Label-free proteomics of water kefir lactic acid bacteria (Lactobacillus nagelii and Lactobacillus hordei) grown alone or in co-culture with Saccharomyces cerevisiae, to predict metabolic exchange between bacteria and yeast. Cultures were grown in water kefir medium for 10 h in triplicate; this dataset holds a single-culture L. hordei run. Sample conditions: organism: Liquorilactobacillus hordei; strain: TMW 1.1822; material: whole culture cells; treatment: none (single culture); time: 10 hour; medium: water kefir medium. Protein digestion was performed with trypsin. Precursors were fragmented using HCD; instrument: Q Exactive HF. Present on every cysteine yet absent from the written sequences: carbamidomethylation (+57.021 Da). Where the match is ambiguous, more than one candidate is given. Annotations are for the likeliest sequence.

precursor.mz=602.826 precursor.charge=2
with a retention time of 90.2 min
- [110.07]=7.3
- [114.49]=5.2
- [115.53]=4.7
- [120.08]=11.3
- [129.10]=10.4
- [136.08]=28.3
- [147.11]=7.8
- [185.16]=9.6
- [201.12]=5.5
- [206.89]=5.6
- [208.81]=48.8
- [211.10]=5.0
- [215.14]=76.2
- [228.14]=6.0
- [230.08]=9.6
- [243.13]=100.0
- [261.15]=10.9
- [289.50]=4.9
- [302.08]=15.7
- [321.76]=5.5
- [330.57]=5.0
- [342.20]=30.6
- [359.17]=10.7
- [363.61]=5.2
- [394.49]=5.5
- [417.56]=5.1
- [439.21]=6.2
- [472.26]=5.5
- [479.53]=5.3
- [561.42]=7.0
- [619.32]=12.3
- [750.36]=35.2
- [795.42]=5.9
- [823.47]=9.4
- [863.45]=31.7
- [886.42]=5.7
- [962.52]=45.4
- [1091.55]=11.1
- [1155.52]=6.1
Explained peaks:
147.11  y1
261.15  y2
619.32  y5
750.36  y6
863.45  y7
962.52  y8
1091.55  y9
243.13  b2
342.20  b3
129.10  y1-H2O
215.14  a2
228.14  internal NL
359.17  internal IMN
472.26  internal IMNL
Proposed peptides:
1. IEVIMNLMNK - 0.99
Protein match: UPF0342 protein BSQ49_03390 (BSQ49_03390, A0A3Q8CCN0) | Protein positions: 78-87 | Species: Liquorilactobacillus hordei | Neutral mass: 1203.637 Da | Order not shown by the fragments: N6-M8